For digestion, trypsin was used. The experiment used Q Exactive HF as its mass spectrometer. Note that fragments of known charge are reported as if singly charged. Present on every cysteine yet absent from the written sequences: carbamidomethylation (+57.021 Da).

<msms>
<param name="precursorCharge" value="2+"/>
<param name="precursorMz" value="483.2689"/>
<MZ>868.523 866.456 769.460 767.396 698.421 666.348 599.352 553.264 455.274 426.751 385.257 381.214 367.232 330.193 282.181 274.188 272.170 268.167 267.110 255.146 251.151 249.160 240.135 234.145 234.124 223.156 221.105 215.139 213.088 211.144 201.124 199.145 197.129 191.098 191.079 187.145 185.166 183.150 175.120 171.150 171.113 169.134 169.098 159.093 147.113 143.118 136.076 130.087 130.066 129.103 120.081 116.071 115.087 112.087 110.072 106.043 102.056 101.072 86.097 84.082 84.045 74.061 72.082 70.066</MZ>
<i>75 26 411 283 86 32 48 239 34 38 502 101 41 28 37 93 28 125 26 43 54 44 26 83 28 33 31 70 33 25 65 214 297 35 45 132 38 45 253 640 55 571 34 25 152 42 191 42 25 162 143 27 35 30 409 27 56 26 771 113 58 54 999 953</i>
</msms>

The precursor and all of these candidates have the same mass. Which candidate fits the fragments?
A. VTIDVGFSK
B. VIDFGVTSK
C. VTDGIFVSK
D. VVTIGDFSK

D: VVTIGDFSK. Totals of matched b and y ions: 5 for A, 3 for B, 4 for C and 8 for D.

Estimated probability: 0.99
Fragment ions: 147.113 y1; 234.145 y2; 381.214 y3; 553.264 y5; 666.348 y6; 767.396 y7; 866.456 y8; 199.145 b2; 129.103 y1-H2O; 130.087 y1-NH3; 282.181 b3-H2O; 171.150 a2; 72.082 imm V; 74.061 imm T; 84.082 imm K-NH3; 86.097 imm L/I; 120.081 imm F